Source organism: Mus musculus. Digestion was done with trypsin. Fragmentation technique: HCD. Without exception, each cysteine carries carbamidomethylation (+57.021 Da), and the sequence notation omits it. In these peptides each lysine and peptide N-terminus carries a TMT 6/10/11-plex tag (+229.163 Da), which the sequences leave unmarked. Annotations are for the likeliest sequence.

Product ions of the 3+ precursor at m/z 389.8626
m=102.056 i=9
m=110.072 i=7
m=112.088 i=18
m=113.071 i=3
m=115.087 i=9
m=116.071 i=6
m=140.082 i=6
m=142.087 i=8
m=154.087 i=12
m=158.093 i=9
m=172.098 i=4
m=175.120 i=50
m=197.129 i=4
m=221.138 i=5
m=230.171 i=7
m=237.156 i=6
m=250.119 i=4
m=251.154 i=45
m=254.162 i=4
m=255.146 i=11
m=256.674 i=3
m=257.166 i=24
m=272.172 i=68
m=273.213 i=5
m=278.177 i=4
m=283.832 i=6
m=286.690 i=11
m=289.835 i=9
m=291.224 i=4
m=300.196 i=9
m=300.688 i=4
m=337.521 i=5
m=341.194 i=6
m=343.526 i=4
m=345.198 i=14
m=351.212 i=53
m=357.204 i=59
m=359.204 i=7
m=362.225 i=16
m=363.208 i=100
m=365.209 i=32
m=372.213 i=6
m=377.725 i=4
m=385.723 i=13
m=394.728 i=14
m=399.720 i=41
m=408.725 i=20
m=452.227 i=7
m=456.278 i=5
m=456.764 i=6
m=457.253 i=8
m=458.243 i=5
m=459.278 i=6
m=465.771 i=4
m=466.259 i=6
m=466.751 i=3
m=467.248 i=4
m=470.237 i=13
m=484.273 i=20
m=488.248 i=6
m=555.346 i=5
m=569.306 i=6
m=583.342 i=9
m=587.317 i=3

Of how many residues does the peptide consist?
7 residues long.

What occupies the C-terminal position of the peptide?
Arginine, i.e. R.

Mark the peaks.
y_1 +R at 175.120; y_2 +P at 272.172; b_1 +D at 345.198; b_2++ +R at 251.154; b_3++ +V at 300.688; b_4++ +E at 365.209; y_1-NH3 at 158.093; y_2-H2O at 254.162; y_2-NH3 at 255.146; y_3-H3PO4 at 341.194; y_4-H3PO4 at 470.237; y_5-H3PO4 at 569.306; y_6-H3PO4++ at 363.208; b_2-NH3 at 484.273; b_3-NH3 at 583.342; b_5-H3PO4++ at 399.720; p-H3PO4+++ at 357.204; imm(E) at 102.056; imm(R-NH3) at 112.088; tag ion at 230.171

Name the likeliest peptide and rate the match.
DRVES(ph)PR (0.99)

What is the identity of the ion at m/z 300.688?
Assignment for m/z 300.688: b_3++, i.e. the first 3 residues (DRV), charge 2+.

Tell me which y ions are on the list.
y1 and y2.

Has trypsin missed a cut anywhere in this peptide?
Total missed: 1 (after R2).

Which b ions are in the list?
b1, b2, b3 and b4.